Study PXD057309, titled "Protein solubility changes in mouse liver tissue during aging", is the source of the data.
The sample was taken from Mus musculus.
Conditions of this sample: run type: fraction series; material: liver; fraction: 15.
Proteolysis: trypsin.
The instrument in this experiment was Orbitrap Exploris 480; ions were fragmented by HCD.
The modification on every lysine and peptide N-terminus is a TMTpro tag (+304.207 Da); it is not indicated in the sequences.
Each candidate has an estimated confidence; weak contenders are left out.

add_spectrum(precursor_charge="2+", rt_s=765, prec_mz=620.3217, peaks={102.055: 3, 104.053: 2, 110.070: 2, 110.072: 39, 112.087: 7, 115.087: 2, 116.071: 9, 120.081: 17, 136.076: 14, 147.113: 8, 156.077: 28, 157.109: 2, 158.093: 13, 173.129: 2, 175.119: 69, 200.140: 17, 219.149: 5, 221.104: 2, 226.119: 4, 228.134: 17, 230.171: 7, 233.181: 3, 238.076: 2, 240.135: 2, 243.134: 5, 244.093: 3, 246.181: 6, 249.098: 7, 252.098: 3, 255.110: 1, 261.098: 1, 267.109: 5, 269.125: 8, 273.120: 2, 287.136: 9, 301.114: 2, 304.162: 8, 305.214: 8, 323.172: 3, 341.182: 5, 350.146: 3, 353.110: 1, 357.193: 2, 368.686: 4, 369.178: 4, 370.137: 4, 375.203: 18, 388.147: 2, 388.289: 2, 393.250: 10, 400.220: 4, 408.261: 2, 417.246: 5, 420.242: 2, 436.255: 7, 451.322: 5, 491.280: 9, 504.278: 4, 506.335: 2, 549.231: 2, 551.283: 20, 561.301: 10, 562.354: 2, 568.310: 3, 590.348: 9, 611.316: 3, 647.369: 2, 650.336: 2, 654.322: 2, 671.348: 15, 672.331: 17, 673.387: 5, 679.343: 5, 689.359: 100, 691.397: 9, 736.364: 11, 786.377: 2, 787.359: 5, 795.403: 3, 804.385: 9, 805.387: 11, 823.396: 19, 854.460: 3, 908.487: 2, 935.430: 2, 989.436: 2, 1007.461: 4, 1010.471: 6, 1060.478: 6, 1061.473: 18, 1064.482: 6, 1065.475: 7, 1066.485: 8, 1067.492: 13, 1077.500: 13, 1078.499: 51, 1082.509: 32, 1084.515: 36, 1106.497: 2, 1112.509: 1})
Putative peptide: MDQGSIER
Reliability: high, 99%
Next best: none close
Elemental formula: C44[13C]7H87N13[15N]2O18S
Precursor mass error: +3.1 ppm
Explained intensity: 42%
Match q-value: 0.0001
Organism: Mus musculus
Fragment ions:
175.119 → y1
304.162 → y2
417.246 → y3
504.278 → y4
561.301 → y5
689.359 → y6
804.385 → y7
436.255 → b1
551.283 → b2
679.343 → b3
736.364 → b4
823.396 → b5
157.109 → y1-H2O
158.093 → y1-NH3
287.136 → y2-NH3
400.220 → y3-NH3
671.348 → y6-H2O
672.331 → y6-NH3
786.377 → y7-H2O
787.359 → y7-NH3
805.387 → b5-H2O
408.261 → a1
795.403 → a5
611.316 → precursor-H2O^2
255.110 → QGS-H2O internal
273.120 → QGS internal
301.114 → DQG internal
388.147 → DQGS internal
102.055 → E immonium
104.053 → M immonium
112.087 → R-NH3 immonium
305.214 → tag ion